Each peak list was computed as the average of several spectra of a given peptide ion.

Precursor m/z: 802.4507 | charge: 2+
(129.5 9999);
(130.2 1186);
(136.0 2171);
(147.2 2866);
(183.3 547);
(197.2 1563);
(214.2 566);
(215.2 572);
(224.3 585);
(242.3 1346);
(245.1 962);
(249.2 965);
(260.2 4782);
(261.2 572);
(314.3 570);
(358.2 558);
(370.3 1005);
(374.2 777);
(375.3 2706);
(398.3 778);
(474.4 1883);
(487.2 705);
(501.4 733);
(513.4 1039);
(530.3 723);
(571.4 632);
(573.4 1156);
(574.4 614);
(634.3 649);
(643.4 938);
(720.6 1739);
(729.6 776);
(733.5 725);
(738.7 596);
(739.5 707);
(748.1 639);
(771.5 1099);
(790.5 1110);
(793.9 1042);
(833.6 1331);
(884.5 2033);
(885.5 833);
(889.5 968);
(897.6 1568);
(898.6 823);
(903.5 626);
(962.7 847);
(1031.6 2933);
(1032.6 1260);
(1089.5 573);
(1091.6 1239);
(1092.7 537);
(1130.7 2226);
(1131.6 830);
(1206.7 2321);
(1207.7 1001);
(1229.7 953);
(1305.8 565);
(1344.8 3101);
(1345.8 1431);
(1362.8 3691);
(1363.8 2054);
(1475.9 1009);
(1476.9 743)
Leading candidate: KIGVDEEIFVVDLK
Reliability: almost certain
Modifications: none | Elemental formula: C74H122N16O23 | Explained intensity: 61% | Backbone bonds with an ion: 13 of 13 | Stretches of unproven order: none
Explained peaks: 130.2 = y(1)-NH3 | 147.2 = y(1) | 214.2 = a(2) | 224.3 = b(2)-H2O | 242.3 = b(2) | 260.2 = y(2) | 358.2 = y(3)-NH3 | 370.3 = a(4) | 375.3 = y(3) | 398.3 = b(4) | 474.4 = y(4) | 513.4 = b(5) | 573.4 = y(5) | 720.6 = y(6) | 738.7 = y(13)++ | 771.5 = b(7) | 833.6 = y(7) | 884.5 = b(8) | 885.5 = b(8) 13C | 962.7 = y(8) | 1031.6 = b(9) | 1032.6 = b(9) 13C | 1091.6 = y(9) | 1092.7 = y(9) 13C | 1130.7 = b(10) | 1131.6 = b(10) 13C | 1206.7 = y(10) | 1207.7 = y(10) 13C | 1229.7 = b(11) | 1305.8 = y(11) | 1344.8 = b(12) | 1362.8 = y(12) | 1363.8 = y(12) 13C | 1475.9 = y(13) | 1476.9 = y(13) 13C

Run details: Organism(s): Zea mays. Fragmentation was done with HCD. Low-resolution MS/MS; allow 0.5 m/z on fragment masses.